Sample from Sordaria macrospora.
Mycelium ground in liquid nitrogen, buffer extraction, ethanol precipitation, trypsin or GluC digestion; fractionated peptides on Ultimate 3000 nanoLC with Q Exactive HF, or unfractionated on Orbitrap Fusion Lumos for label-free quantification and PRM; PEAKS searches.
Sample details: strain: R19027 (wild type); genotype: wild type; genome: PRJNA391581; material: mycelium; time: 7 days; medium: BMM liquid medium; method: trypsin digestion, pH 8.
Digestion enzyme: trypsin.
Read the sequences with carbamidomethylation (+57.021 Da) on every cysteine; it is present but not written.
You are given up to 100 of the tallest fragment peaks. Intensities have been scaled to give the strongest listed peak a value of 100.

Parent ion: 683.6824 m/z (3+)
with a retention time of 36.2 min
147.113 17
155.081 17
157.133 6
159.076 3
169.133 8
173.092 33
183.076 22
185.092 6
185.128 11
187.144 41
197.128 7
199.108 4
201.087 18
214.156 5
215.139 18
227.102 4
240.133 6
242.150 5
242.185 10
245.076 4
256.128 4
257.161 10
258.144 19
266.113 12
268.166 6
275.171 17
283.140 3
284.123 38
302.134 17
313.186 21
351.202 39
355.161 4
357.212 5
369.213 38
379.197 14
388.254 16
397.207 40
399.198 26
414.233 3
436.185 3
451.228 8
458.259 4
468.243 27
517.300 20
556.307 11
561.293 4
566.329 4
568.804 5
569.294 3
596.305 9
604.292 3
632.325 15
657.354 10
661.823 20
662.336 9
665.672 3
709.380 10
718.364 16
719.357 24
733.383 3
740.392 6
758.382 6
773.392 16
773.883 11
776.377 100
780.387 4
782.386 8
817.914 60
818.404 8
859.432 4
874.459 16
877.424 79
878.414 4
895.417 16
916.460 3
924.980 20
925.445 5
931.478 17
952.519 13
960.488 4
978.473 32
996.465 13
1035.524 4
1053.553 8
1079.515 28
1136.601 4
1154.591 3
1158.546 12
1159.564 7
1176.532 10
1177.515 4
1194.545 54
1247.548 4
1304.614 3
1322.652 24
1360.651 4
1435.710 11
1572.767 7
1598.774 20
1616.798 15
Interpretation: EATIAQLKDTTTGSDELQK
How sure: very high
PTMs: none
Calculated mass: 2048.0273 Da
Precursor mass error: -1.0 ppm
Intensity explained: 69%
Organism: Sordaria macrospora
Interpreted peaks: 147.113 = y1; 157.133 = int IA-CO; 159.076 = int TG; 173.092 = a2; 183.076 = b2-H2O; 185.128 = int IA; 187.144 = int TI-CO; 197.128 = int TI-H2O; 201.087 = b2; 214.156 = int QL-CO; 215.139 = int TI; 242.150 = int QL; 242.185 = int LK; 245.076 = int DE; 257.161 = y2-H2O; 258.144 = y2-NH3; 275.171 = y2; 284.123 = b3-H2O; 302.134 = b3; 313.186 = int IAQ; 357.212 = int LKD; 388.254 = y3; 397.207 = b4-H2O; 414.233 = int TIAQ; 458.259 = int LKDT; 468.243 = b5-H2O; 517.300 = y4; 596.305 = b6-H2O; 632.325 = y5; 661.823 = y12²⁺; 709.380 = b7-H2O; 718.364 = y13²⁺; 719.357 = y6; 773.392 = y14-H2O²⁺; 773.883 = y14-NH3²⁺; 776.377 = y7; 817.914 = y15²⁺; 874.459 = y16²⁺; 877.424 = y8; 916.460 = y17-NH3²⁺; 924.980 = y17²⁺; 978.473 = y9; 1053.553 = b10-H2O; 1079.515 = y10; 1176.532 = y11-H2O; 1177.515 = y11-NH3; 1194.545 = y11; 1322.652 = y12; 1616.798 = y15-H2O